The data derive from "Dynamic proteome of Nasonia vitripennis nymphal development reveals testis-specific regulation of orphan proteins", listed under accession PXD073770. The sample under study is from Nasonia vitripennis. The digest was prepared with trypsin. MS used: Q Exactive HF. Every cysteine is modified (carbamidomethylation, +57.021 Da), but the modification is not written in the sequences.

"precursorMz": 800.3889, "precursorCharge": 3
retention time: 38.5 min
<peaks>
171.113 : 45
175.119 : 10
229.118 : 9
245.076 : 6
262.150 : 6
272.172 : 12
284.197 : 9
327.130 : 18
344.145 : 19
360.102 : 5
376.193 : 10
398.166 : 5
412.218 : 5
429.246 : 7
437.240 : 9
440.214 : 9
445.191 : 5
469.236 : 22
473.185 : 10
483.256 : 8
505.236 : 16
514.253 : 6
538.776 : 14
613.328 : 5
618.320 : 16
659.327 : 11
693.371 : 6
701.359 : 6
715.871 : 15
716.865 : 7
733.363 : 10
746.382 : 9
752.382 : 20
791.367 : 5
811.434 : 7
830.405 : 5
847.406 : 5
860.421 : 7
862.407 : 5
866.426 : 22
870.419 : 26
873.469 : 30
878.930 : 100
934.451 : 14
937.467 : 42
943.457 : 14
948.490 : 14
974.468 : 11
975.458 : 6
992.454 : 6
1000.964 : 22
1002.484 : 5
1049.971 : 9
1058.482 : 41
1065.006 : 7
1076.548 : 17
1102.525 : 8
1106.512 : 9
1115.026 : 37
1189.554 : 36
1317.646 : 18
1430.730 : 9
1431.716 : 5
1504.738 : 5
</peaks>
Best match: AVLDDEPNDIKSQNNQIENSR [high]
Modified residues: none
Chemical formula: C97H159N31O40
Precursor error: +3.7 ppm
Explained intensity: 65%
Species: Nasonia vitripennis
Order not fixed by the main ion series: A1-V2, N8-D9
What each peak is:
- 175.119: y_1
- 262.150: y_2
- 376.193: y_3
- 505.236: y_4
- 618.320: y_5
- 746.382: y_6
- 860.421: y_7
- 974.468: y_8
- 1102.525: y_9
- 1189.554: y_10
- 1317.646: y_11
- 659.327: y_11^2+
- 1430.730: y_12
- 715.871: y_12^2+
- 830.405: y_14^2+
- 878.930: y_15^2+
- 943.457: y_16^2+
- 1000.964: y_17^2+
- 1058.482: y_18^2+
- 1115.026: y_19^2+
- 171.113: b_2
- 284.197: b_3
- 514.253: b_5
- 870.419: y_15-17^2+
- 934.451: y_16-18^2+
- 992.454: y_17-17^2+
- 1049.971: y_18-17^2+
- 1106.512: y_19-17^2+
- 229.118: int LD
- 245.076: int DE
- 327.130: int PND
- 344.145: int LDD
- 360.102: int DDE
- 440.214: int PNDI
- 473.185: int LDDE